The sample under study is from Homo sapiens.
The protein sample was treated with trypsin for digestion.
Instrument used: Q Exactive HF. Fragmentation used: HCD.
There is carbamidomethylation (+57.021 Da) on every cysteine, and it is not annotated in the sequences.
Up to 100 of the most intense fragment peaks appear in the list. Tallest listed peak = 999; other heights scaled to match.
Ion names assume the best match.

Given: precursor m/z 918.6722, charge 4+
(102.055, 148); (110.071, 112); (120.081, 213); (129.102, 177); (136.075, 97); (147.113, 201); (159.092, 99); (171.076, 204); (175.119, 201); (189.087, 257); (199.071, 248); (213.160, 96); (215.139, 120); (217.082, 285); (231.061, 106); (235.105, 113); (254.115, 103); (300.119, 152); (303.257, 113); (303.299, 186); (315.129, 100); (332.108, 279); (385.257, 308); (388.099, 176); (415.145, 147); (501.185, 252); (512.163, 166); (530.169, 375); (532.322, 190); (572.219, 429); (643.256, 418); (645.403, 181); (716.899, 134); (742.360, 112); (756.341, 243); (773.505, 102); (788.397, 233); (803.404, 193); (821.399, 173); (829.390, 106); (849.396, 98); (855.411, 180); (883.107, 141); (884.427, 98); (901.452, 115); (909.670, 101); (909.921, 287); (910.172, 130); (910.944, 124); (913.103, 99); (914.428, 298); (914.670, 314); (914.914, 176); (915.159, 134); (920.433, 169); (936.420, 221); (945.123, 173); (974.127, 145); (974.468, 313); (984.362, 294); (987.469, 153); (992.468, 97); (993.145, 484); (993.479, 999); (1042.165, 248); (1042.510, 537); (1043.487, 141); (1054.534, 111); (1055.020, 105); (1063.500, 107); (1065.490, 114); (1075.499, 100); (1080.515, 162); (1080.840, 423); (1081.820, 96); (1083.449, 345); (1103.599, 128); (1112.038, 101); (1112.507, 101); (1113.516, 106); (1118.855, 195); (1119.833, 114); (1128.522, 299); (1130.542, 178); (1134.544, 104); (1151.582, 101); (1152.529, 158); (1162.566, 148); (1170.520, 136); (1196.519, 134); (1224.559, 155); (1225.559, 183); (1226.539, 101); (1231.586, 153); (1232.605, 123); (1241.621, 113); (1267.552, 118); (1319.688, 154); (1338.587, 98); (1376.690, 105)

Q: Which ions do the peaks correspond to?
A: {"102.055": "a1+", "110.071": "immonium H", "120.081": "immonium F", "159.092": "immonium W", "175.119": "y1+", "189.087": "a2+", "199.071": "b2-H2O+", "217.082": "b2+", "300.119": "b3-H2O+", "332.108": "internal TDD", "385.257": "y3+", "415.145": "b4-H2O+", "530.169": "b5-H2O+", "532.322": "y4+", "645.403": "y5+", "716.899": "y12++", "773.505": "y6+", "883.107": "y23+++", "914.428": "prec-NH3++++", "945.123": "y24+++", "974.127": "y25+++", "974.468": "y25+++ isotope", "993.145": "y26+++", "993.479": "y26+++ isotope", "1042.165": "y27+++", "1054.534": "y18++", "1080.515": "y28+++", "1080.840": "y28+++ isotope", "1103.599": "y9+", "1112.038": "y19++", "1118.855": "y29+++", "1152.529": "y30+++", "1162.566": "y20++", "1224.559": "prec+++", "1319.688": "y11+"}

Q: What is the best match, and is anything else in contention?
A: ESTDDFGSWSVHTDKESSEDISETNDKLFPLR
Confidence in the match: 0.99